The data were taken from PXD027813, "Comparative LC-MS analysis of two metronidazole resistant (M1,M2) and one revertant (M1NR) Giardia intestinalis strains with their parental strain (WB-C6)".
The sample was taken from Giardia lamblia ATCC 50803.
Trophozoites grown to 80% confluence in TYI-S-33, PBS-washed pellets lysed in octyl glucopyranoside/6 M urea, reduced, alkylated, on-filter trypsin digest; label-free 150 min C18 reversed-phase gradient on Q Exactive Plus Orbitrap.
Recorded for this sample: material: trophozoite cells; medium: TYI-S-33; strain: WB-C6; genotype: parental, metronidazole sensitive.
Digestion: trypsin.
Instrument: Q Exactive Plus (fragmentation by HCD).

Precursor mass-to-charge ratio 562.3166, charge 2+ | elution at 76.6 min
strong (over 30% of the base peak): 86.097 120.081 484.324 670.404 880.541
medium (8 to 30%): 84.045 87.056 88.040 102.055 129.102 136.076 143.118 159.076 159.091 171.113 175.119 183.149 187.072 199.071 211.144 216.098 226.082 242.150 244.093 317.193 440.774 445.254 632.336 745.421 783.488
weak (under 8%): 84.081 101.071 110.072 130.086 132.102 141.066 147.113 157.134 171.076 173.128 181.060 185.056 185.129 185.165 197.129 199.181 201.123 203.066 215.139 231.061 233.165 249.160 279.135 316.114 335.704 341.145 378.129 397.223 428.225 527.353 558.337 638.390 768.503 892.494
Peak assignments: 175.119 y1 +R; 484.324 y4 +PVI; 670.404 y5 +W; 335.704 y5²⁺; 783.488 y6 +L; 880.541 y7 +P; 440.774 y7²⁺; 244.093 b2 +NE; 341.145 b3 +P; 226.082 b2-H2O; 87.056 a1; 216.098 a2; 183.149 int(PL-CO); 197.129 int(PV); 211.144 int(PL); 397.223 int(PLW); 84.045 immonium E-H2O; 86.097 immonium L/I; 102.055 immonium E; 159.091 immonium W
Proposed peptide: NEPLWPVIR
Estimated probability: 0.99
Precursor error: +0.1 ppm; Explained intensity: 56%; Bonds covered: 5 of 8; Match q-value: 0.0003; Species: Giardia intestinalis; Neutral mass: 1122.619 Da; Order not shown by the fragments: N1-E2, P6-I8